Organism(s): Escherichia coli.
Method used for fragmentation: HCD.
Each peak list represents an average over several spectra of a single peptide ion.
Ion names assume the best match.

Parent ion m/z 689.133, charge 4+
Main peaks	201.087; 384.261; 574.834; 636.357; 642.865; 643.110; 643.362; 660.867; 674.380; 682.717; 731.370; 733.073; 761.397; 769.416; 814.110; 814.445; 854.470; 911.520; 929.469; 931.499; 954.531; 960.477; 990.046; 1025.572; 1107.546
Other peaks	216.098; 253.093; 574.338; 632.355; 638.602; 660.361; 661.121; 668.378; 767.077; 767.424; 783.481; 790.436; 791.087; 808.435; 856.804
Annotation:
ion	m/z
y_5	660.361
y_6	761.397
y_8	931.499
y_17++	911.520
y_22+++	767.077
y_24+++	814.445
y_25++++	643.110
y_26++++	660.867
b_4	384.261
y_10-H2O	1107.546
y_25++++ iso1	643.362
y_26++++ iso1	661.121
y_22+++ iso1	767.424
Candidate sequences:
#1 IAKAATFAASLGLKVN[+0.9840]AGHGLTYHNVK (90%)
Explained intensity: 33%; From protein: Pyridoxine 5'-phosphate synthase (pdxJ, P0A794); Stretches of unproven order: T6-S10, L11-H19, G20-L21, Y23-K27